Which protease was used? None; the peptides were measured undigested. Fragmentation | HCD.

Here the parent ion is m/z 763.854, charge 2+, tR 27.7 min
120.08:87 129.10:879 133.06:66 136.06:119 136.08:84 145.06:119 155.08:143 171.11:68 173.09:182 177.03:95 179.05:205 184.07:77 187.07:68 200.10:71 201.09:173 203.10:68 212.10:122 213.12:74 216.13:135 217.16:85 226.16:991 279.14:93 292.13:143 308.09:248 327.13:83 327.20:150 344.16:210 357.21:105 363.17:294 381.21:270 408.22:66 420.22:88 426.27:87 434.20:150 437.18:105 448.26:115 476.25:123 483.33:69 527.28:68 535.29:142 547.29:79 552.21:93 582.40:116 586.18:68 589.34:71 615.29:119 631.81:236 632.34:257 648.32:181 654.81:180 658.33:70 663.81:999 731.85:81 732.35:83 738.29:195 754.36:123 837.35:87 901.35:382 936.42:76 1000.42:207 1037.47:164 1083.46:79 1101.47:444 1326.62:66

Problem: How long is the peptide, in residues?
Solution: 12 residues in total.

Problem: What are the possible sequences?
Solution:
#1 AEPKTVYWDRDM[Oxidation] | almost certain

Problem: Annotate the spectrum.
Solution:
m/z 663.81: y10²⁺
m/z 1101.47: y8
m/z 901.35: y6
m/z 631.81: y10-CH4SO²⁺
m/z 1000.42: y7
m/z 738.29: y5
m/z 173.09: a2
m/z 654.81: y10-H2O²⁺
m/z 201.09: b2
m/z 1037.47: y8-CH4SO
m/z 327.20: int. PKT
m/z 615.29: y9²⁺
m/z 437.18: y3
m/z 552.21: y4
m/z 426.27: int. PKTV
m/z 837.35: y6-CH4SO
m/z 136.08: Imm-Y
m/z 732.35: precursor-CH4SO²⁺+i
m/z 731.85: precursor-CH4SO²⁺
m/z 1083.46: y8-H2O
m/z 936.42: y7-CH4SO
m/z 589.34: int. PKTVY
m/z 527.28: b5
m/z 1326.62: y10
m/z 408.22: b4-H2O

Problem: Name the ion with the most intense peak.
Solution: Ion y10²⁺ is the peak at m/z 663.81: the last 10 residues (PKTVYWDRDM), charge 2+.

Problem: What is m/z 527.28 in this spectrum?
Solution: The annotation at m/z 527.28 is b5, which stands for the first 5 residues (AEPKT), charge 1+.

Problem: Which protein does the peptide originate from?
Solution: Beta-2-microglobulin (B2m, P01887), residues 108 to 119.